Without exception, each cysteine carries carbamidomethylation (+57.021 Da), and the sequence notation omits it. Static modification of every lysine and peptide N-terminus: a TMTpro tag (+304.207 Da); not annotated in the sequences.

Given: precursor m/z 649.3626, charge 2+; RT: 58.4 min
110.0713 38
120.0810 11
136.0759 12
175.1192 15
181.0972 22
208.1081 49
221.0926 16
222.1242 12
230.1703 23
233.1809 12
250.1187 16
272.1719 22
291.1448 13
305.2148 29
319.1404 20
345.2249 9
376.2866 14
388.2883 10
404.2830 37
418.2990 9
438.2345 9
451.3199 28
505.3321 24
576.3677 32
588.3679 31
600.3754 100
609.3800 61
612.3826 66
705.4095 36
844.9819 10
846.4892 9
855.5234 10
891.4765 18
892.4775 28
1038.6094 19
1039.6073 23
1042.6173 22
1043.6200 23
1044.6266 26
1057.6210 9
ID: TLS[Phospho]PGILGR, probable; else T[Phospho]LSPGILGR, unlikely
Too few site-determining ions to place the modification firmly.
Mods: phosphorylation on S3; Elemental formula: C48[13C]7H98N13[15N]2O18P; Precursor error: -1.6 ppm; Explained intensity: 30%; Cleavages seen: 4 of 8; Protein's organism: Homo sapiens; Neutral mass: 1296.711 Da; Stretches of unproven order: L2-S3, P4-I6, L7-G8
Ions assigned for the leading candidate: {"175.1192": "y1", "305.2148": "tag ion", "345.2249": "y3", "588.3679": "b3-H3PO4", "600.3754": "p-H3PO4^2+", "612.3826": "y6", "855.5234": "b6-H3PO4", "892.4775": "y8"}

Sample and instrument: The specimen is from Homo sapiens. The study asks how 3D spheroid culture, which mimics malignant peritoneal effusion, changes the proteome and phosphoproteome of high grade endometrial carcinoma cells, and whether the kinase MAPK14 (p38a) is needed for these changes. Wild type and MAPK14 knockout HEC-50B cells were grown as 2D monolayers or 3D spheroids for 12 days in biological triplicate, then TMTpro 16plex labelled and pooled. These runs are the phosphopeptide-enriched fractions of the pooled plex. The enzyme used for digestion was trypsin. Setup: Orbitrap Exploris 480, HCD.